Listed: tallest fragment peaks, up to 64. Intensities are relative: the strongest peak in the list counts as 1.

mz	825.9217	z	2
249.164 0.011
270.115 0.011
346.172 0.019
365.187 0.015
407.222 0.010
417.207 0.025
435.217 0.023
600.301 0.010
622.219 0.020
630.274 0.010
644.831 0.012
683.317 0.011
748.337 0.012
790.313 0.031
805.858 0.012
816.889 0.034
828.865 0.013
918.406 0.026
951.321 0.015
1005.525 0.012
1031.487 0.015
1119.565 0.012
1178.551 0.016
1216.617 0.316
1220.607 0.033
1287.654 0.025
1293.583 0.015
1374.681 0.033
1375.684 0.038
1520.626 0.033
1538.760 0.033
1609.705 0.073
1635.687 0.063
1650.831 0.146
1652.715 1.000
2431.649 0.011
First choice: IYSAPGGSEALDVLMK, probability 0.90
Modified residues: none
Calculated monoisotopic mass: 1649.8335 Da
Precursor error: -2.8 ppm
Share of listed intensity explained: 30%
Protein: Actin-related protein 2/3 complex subunit 5 (PDIGIT_LOCUS6851, A0A9W4XUX1)
Taxon: Periconia digitata
Matched peaks:
346.172	b3-H2O+
417.207	b4-H2O+
435.217	b4+
600.301	y12-NH3++
1005.525	y9+
1119.565	y11+
1216.617	y12+
1287.654	y13+
1374.681	y14+
1375.684	y14+ 13C
1650.831	parent+

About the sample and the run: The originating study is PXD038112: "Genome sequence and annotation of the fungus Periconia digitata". The sample was sourced from Periconia digitata. Experimental condition: strain: Y3 (CNCM I-4278); material: mycelium. The proteins were cleaved with trypsin. Data were collected on timsTOF Pro.